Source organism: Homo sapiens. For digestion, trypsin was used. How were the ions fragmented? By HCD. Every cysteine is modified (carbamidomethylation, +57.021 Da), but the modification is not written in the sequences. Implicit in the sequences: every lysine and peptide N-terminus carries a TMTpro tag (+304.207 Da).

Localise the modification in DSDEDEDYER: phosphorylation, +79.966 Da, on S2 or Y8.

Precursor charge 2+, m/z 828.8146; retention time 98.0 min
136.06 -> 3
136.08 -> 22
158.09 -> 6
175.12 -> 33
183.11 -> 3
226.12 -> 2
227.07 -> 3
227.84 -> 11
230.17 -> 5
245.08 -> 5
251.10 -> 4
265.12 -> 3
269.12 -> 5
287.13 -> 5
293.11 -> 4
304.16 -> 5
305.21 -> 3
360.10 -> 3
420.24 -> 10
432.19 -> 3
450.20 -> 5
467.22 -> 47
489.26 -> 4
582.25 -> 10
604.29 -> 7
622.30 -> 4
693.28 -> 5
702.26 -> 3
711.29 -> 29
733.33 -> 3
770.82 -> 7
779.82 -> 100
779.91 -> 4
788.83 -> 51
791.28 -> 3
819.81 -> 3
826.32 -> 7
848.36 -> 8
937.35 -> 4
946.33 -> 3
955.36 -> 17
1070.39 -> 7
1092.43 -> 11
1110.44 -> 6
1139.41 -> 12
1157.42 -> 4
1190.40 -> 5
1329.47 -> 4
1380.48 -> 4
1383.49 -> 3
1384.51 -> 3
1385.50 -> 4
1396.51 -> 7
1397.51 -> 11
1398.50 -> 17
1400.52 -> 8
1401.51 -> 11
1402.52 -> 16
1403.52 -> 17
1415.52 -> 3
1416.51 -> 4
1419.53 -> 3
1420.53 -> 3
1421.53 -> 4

The signal assigned to y3 at 467.22, y5 at 711.29 and y7 at 955.36 is compatible with S2 and not with Y8. The modification sits at S2, so the peptide is DS(ph)DEDEDYER.

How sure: almost certain, 99%
Peaks accounted for: immonium Y (136.08) | y1-NH3 (158.09) | y1 (175.12) | int DE-H2O (227.07) | int DE (245.08) | int YE-CO (265.12) | y2-NH3 (287.13) | int YE (293.11) | y2 (304.16) | intact tag (305.21) | int DED (360.10) | b1 (420.24) | y3-NH3 (450.20) | y3 (467.22) | b2-H3PO4 (489.26) | y4 (582.25) | b3-H3PO4 (604.29) | y5-H2O (693.28) | b3 (702.26) | y5 (711.29) | b4-H3PO4 (733.33) | precursor-H3PO4++ (779.82) | precursor-H2O++ (819.81) | y6 (826.32) | b5-H3PO4 (848.36) | y7-H2O (937.35) | b5 (946.33) | y7 (955.36) | y8 (1070.39) | b7-H3PO4 (1092.43) | y9-H3PO4 (1139.41) | b7 (1190.40)